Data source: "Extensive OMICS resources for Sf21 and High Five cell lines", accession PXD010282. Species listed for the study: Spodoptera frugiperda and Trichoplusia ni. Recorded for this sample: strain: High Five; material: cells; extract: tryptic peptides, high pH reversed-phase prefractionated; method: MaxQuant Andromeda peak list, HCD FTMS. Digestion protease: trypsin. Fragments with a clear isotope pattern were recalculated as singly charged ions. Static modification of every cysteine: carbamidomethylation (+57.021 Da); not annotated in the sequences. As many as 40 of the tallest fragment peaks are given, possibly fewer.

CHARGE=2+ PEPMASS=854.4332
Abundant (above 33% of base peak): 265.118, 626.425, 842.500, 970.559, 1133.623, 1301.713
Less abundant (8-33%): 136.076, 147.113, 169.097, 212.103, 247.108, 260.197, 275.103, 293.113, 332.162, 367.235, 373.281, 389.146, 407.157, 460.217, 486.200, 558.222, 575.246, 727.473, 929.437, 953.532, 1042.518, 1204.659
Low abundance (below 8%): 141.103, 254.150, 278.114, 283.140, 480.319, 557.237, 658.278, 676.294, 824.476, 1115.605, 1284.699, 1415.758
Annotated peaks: 147.11 y1 +K | 260.20 y2 +L | 373.28 y3 +L | 626.43 y6 +PGV | 727.47 y7 +T | 842.50 y8 +D | 970.56 y9 +Q | 1133.62 y10 +Y | 1204.66 y11 +A | 1301.71 y12 +P | 1415.76 y13 +N | 293.11 b2 +EY | 407.16 b3 +N | 575.25 b5 +PA | 953.53 y9-NH3 | 1115.61 y10-H2O | 275.10 b2-H2O | 389.15 b3-H2O | 486.20 b4-H2O | 557.24 b5-H2O | 558.22 b5-NH3 | 265.12 a2 | 141.10 int. PA-CO | 169.10 int. PA | 212.10 int. NP | 254.15 int. PGV | 278.11 int. YN | 283.14 int. NPA | 332.16 int. PAY | 367.24 int. PGVL | 460.22 int. PAYQ | 480.32 int. PGVLL | 676.29 int. PAYQDT | 136.08 Y immonium
What it could be:
- EYNPAYQDTPGVLLK, 0.99
Modified residues: none | Molecular formula: C78H118N18O25 | Calculated mass: 1706.8516 Da | Error: +0.2 ppm | Share of listed intensity explained: 92% | Protein match: Endoribonuclease Dicer (LOC113498214, A0A7E5W011) | Residues: 770-784 | Precursor neutral mass: 1706.852 Da